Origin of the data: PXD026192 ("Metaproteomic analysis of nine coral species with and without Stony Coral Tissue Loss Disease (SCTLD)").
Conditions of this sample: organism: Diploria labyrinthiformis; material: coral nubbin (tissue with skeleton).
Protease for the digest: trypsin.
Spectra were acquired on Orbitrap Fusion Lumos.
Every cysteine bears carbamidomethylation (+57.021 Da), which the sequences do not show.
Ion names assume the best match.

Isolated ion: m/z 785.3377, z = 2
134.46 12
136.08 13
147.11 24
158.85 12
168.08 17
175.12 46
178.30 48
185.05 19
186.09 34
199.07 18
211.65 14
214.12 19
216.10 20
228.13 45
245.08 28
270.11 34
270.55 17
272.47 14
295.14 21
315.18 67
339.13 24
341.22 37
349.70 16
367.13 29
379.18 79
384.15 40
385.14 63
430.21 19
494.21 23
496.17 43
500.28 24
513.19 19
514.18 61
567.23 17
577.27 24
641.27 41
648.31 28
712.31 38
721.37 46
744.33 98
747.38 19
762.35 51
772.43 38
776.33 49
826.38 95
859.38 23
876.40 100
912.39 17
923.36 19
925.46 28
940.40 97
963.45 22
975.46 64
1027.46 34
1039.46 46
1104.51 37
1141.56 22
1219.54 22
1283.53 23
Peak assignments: y1 +R at 175.12; y3 +GM(+15.99) at 379.18; y4 +D at 494.21; y5 +F at 641.27; y6 +A at 712.31; y8 +NN at 940.40; y9 +V at 1039.46; y3-CH4SO at 315.18; y4-CH4SO at 430.21; y5-CH4SO at 577.27; y6-CH4SO at 648.31; y7-CH4SO at 762.35; y8-CH4SO at 876.40; y8-NH3 at 923.36; y9-CH4SO at 975.46; b5-H2O at 513.19; b5-NH3 at 514.18; b9-NH3 at 912.39; precursor-H2O^2+ at 776.33
Peptide candidates:
  QATDDVNNAFDGM(+15.99)R - 99%
Mods: oxidation on M13
Theoretical neutral mass: 1568.6525 Da
Mass error: +5.3 ppm
Matched intensity: 42%
Bond coverage: 7 of 13
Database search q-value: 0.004
Neutral mass: 1568.661 Da
Residues the ladder does not order: Q1-D5, G12-M13